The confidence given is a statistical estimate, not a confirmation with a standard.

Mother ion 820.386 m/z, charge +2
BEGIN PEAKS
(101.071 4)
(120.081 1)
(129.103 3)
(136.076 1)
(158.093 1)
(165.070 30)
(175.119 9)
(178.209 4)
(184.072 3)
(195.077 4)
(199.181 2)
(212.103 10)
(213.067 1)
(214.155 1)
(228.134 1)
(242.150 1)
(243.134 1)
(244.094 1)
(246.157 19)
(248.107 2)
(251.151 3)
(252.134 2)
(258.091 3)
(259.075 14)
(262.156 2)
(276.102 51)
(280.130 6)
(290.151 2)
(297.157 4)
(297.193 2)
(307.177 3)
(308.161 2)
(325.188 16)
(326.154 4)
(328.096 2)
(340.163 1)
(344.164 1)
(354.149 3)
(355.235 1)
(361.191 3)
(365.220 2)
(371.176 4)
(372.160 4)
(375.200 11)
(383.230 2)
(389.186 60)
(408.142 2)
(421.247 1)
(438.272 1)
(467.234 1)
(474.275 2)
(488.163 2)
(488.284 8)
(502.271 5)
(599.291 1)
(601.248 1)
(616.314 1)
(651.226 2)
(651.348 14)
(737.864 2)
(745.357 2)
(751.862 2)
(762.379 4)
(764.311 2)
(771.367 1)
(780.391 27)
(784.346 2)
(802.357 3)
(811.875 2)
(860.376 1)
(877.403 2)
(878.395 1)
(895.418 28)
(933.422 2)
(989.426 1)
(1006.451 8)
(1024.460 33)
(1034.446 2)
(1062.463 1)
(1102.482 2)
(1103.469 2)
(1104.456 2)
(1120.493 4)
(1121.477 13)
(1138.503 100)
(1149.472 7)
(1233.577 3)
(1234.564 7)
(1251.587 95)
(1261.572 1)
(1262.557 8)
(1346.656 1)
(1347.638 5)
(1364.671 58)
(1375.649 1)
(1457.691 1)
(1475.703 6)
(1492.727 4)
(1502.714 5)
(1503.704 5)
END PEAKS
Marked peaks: 1138.50 is y9; 1251.59 is y10; 389.19 is b3; 1364.67 is y11; 276.10 is b2; 1024.46 is y8; 895.42 is y7; 780.39 is y6; 246.16 is y2; 325.19 is b3-CH4SO; 259.08 is b2-NH3; 651.35 is y5; 1121.48 is y9-NH3; 375.20 is y3; 212.10 is b2-CH4SO; 175.12 is y1; 488.28 is y4; 1006.45 is y8-H2O; 1234.56 is y10-NH3; 1475.70 is y12-NH3; 502.27 is b4; 1347.64 is y11-NH3; 371.18 is b3-H2O; 1120.49 is y9-H2O; 1492.73 is y12; 372.16 is b3-NH3; 101.07 is imm(Q); 762.38 is y6-H2O; 1233.58 is y10-H2O; 361.19 is a3; 258.09 is b2-H2O; 488.16 is int(NEDE); 877.40 is y7-H2O; 737.86 is y12-H2O++; 474.28 is a4; 745.36 is b6; 248.11 is a2; 408.14 is int(DEY); 811.88 is precursor-NH3++; 860.38 is b7; 878.40 is y7-NH3; 438.27 is b4-CH4SO; 136.08 is imm(Y); 242.15 is int(QL); 158.09 is y1-NH3; 244.09 is int(NE); 1346.66 is y11-H2O; 989.43 is b8; 355.24 is int(QLL); 214.16 is int(QL-CO); 616.31 is b5; 228.13 is int(LN); 599.29 is b5-NH3; 243.13 is int(IE)
Suggested sequence: M(+15.99)QLLNEDEYIEAR
Estimated confidence: secure
PTMs: oxidation on M1; Elemental formula: C69H110N18O26S; Calculated mass: 1638.7559 Da; Measured neutral mass: 1638.757 Da

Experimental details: The sample under study is from Borreliella burgdorferi. The sample: run type: fraction series; strain: B31-5A4; extract: total proteome, high pH reversed-phase fractionation; fraction: fraction 7.